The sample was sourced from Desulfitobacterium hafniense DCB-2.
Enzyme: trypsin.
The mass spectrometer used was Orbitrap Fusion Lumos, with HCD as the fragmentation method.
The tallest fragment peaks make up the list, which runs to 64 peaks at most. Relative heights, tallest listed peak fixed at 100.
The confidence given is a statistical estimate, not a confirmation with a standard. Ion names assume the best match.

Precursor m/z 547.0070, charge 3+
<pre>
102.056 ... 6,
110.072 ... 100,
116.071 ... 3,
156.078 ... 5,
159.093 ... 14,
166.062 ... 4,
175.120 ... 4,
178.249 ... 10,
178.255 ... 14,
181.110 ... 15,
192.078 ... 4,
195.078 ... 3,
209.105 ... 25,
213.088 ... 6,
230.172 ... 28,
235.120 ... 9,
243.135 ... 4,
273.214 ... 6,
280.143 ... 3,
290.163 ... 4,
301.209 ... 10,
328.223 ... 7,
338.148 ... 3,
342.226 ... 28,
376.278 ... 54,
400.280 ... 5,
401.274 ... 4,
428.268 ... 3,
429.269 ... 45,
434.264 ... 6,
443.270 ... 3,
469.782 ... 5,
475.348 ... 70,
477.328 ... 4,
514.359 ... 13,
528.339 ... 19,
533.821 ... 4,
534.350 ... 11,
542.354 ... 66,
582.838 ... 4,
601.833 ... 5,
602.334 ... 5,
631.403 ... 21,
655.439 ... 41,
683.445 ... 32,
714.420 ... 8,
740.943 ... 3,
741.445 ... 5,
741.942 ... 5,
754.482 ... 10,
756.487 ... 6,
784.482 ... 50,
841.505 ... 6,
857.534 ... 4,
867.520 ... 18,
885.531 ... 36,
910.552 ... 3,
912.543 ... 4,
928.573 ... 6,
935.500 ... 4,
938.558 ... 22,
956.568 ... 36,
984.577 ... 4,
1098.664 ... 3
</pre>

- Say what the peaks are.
  102.056 is immonium E, 110.072 is immonium H, 181.110 is internal-AH-CO, 209.105 is internal-AH, 230.172 is tag ion, 243.135 is internal-IE, 273.214 is a1, 280.143 is internal-AHA, 301.209 is b1, 342.226 is y4++, 376.278 is y1, 401.274 is a2, 428.268 is y6++, 429.269 is b2, 475.348 is y2, 514.359 is a3, 542.354 is b3, 582.838 is b9++, 655.439 is b4, 683.445 is y4, 754.482 is y5, 756.487 is a5, 784.482 is b5, 857.534 is a6, 867.520 is b6-H2O, 885.531 is b6, 928.573 is a7, 938.558 is b7-H2O, 956.568 is b7, 984.577 is y7

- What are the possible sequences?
  - (tmt)-AQIIETAHAVK(tmt) (confidence 99%)